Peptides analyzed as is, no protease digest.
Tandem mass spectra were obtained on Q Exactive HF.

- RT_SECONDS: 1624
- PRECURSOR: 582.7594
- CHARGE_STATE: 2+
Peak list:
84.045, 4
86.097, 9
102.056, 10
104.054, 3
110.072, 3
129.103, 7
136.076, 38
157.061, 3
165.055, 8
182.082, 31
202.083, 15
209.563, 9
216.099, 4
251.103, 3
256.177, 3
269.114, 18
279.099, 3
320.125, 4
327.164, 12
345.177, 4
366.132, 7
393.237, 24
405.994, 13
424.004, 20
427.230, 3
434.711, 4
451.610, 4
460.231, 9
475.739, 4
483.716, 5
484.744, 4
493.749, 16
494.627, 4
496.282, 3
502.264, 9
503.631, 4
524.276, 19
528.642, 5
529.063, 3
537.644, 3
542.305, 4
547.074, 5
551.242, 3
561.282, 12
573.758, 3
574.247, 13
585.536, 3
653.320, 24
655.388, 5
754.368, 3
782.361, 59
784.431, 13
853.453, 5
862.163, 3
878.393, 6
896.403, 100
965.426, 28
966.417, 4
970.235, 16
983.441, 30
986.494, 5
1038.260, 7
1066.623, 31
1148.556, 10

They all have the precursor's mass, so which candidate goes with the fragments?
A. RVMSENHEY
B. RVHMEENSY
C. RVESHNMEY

B, that is, RVHMEENSY.

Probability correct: 99%
Peak annotations:
  896.403 b7
  782.361 b6
  136.076 imm(Y)
  182.082 y1
  983.441 b8
  965.426 b8-H2O
  653.320 b5
  393.237 b3
  524.276 b4
  269.114 y2
  202.083 internal-NS
  574.247 precursor-NH3²⁺
  327.164 b5²⁺
  102.056 imm(E)
  366.132 y3-NH3
  878.393 b7-H2O
  84.045 imm(E-H2O)
  966.417 b8-NH3
  573.758 precursor-H2O²⁺
  754.368 a6
  110.072 imm(H)
  496.282 a4
  256.177 b2
  251.103 y2-H2O
  104.054 imm(M)